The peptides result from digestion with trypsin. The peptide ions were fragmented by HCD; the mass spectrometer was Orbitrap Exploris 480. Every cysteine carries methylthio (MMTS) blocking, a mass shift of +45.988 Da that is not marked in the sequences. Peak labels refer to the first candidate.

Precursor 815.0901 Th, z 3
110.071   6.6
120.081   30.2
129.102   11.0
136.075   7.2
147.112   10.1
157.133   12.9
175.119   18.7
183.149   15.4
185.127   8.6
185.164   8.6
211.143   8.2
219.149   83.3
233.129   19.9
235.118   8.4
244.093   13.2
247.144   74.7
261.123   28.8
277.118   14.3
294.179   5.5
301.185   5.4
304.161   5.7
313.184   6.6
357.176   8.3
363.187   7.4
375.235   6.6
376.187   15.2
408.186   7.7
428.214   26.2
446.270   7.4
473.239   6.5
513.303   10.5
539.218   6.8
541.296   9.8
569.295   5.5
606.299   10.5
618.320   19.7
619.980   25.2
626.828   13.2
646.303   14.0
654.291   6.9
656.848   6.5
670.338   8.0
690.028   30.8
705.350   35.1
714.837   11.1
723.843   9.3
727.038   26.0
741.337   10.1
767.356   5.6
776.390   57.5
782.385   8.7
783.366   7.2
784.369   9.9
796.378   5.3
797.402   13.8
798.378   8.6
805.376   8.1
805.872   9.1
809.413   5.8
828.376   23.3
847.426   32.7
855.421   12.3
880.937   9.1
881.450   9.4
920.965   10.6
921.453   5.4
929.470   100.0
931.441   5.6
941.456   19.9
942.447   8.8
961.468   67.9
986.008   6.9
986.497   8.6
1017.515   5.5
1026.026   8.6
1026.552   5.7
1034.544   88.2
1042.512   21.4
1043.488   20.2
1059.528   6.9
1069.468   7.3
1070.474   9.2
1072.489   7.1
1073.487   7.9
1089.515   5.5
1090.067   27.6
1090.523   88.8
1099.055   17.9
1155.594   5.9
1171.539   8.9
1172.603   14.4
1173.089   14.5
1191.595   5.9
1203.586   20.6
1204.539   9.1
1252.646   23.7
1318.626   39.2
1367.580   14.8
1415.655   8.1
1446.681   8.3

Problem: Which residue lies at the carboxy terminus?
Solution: K (lysine).

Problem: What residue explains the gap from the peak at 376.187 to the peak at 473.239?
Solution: The gap is 97.052, which matches proline (P), residue mass 97.053.

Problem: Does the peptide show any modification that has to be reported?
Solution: No modifications to list.

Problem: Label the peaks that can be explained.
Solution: 147.112 y(1); 363.187 y(3); 741.337 y(6); 828.376 y(7); 941.456 y(8); 1042.512 y(9); 1155.594 y(10); 1252.646 y(11); 626.828 y(11)²⁺; 880.937 y(15)²⁺; 929.470 y(16)²⁺; 986.008 y(17)²⁺; 1034.544 y(18)²⁺; 690.028 y(18)³⁺; 1099.055 y(19)²⁺; 1172.603 y(20)²⁺; 247.144 b(2); 376.187 b(3); 473.239 b(4); 1191.595 b(10); 129.102 y(1)-H2O; 569.295 y(10)-H2O²⁺; 618.320 y(11)-NH3²⁺; 920.965 y(16)-NH3²⁺; 1026.026 y(18)-NH3²⁺; 1090.067 y(19)-H2O²⁺; 219.149 a(2); 809.413 prec-NH3³⁺; 606.299 internal PHENK; 110.071 H immonium; 120.081 F immonium; 136.075 Y immonium

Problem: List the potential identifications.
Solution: VFEPLPHENKPLTLSSYQTDK [secure]